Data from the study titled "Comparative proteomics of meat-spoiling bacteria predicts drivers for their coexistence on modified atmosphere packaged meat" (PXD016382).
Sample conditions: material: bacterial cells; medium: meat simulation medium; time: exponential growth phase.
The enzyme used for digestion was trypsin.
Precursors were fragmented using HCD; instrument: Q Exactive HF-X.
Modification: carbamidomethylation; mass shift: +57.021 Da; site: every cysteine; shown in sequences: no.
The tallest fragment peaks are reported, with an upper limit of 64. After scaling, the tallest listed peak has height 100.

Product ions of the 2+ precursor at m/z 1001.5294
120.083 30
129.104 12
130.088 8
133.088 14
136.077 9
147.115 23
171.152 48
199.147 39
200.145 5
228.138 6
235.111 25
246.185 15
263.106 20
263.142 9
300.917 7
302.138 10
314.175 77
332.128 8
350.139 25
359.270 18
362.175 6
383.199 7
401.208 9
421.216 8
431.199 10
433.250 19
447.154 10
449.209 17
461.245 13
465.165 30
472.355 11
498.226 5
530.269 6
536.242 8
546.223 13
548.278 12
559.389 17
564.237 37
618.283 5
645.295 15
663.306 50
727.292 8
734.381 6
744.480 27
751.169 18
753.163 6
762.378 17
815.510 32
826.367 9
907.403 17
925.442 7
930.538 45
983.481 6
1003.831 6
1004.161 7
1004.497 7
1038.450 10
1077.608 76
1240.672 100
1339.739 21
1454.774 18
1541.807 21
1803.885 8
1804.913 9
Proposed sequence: VVDFSDVYFDAGQSLLVK
Match confidence: 0.99
PTMs: none | Chemical formula: C93H140N20O29 | Share of listed intensity explained: 76% | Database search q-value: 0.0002 | Stretches of unproven order: A11-Q13
Fragment assignments:
120.083 30 immonium F
129.104 12 y1-18
130.088 8 y1-17
133.088 14 ?
136.077 9 immonium Y
147.115 23 y1
171.152 48 a2
199.147 39 b2
200.145 5 ?
228.138 6 ?
235.111 25 internal-FS
246.185 15 y2
263.106 20 internal-DF
263.142 9 internal-VY
300.917 7 ?
302.138 10 internal-SDV
314.175 77 b3
332.128 8 internal-DFS-18
350.139 25 internal-DFS
359.270 18 y3
362.175 6 internal-VDF
383.199 7 ?
401.208 9 ?
421.216 8 ?
431.199 10 ?
433.250 19 a4
447.154 10 ?
449.209 17 internal-VDFS
461.245 13 b4
465.165 30 internal-DFSD
472.355 11 y4
498.226 5 ?
530.269 6 b5-18
536.242 8 ?
546.223 13 ?
548.278 12 b5
559.389 17 y5
564.237 37 ?
618.283 5 ?
645.295 15 b6-18
663.306 50 b6
727.292 8 ?
734.381 6 a7
744.480 27 ?
751.169 18 ?
753.163 6 ?
762.378 17 b7
815.510 32 y8
826.367 9 ?
907.403 17 ?
925.442 7 b8
930.538 45 y9
983.481 6 ?
1003.831 6 ?
1004.161 7 ?
1004.497 7 ?
1038.450 10 ?
1077.608 76 y10
1240.672 100 y11
1339.739 21 y12
1454.774 18 y13
1541.807 21 y14
1803.885 8 ?
1804.913 9 ?